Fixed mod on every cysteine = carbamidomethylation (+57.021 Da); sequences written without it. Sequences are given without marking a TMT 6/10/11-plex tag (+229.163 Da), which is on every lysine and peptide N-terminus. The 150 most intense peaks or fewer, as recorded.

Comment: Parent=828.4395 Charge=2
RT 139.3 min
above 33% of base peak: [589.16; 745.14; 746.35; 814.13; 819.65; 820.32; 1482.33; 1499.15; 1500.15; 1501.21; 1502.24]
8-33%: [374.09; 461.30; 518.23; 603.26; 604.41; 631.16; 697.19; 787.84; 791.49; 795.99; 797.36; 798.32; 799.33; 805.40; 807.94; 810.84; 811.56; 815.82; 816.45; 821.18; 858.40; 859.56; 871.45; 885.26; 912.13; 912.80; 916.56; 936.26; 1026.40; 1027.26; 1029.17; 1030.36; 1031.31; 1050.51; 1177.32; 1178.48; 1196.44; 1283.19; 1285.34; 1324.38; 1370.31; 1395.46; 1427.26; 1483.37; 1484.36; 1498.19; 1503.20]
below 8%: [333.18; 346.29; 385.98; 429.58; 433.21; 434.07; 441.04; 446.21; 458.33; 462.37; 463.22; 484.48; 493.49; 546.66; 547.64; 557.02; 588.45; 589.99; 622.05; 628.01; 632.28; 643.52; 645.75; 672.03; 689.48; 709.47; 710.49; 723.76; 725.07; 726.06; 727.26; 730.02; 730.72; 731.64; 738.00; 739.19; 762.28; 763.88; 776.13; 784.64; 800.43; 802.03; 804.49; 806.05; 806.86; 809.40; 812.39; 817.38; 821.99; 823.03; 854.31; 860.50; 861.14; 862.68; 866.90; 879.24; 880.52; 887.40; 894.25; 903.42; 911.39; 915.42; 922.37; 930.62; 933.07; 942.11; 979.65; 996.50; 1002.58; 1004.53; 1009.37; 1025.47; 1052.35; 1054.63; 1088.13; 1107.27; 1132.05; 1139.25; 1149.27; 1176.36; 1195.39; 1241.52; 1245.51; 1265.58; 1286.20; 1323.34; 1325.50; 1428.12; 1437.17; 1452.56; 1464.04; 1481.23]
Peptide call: GSSGLNLGNFFASR, probability 99%
Chemical formula: C70[13C]4H115N20[15N]O22
Calculated mass: 1654.8630 Da
Precursor error: +0.9 ppm
Backbone bonds with an ion: 9 of 13
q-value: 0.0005
Protein match: Peptidyl-glycine alpha-amidating monooxygenase (Pam, P97467)
Residues: 923-936
Annotated peaks:
ion	m/z
b_2	374.09
b_3	461.30
b_4	518.23
a_5	603.26
b_5	631.16
b_5 isotope	632.28
b_6	745.14
y_7	798.32
precursor-18^2+	819.65
precursor-17^2+	820.32
b_7	858.40
y_8-17	894.25
y_8	911.39
b_8	915.42
y_9	1025.47
b_9	1029.17
b_10	1176.36
y_11	1195.39

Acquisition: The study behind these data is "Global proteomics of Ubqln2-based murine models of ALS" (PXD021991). Organisms in this study: Homo sapiens and Mus musculus. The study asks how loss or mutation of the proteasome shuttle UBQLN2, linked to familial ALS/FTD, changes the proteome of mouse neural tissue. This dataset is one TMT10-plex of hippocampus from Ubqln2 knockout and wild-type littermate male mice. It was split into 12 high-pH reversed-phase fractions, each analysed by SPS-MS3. The sample: material: hippocampus; tmt channels: Ubqln2 knockout and wild type littermates mixed; method: TMT10-plex SPS-MS3, Orbitrap Fusion; fraction: 6. The protease used was trypsin. The fragmentation method was CID. Fragment tolerance: 0.5 m/z.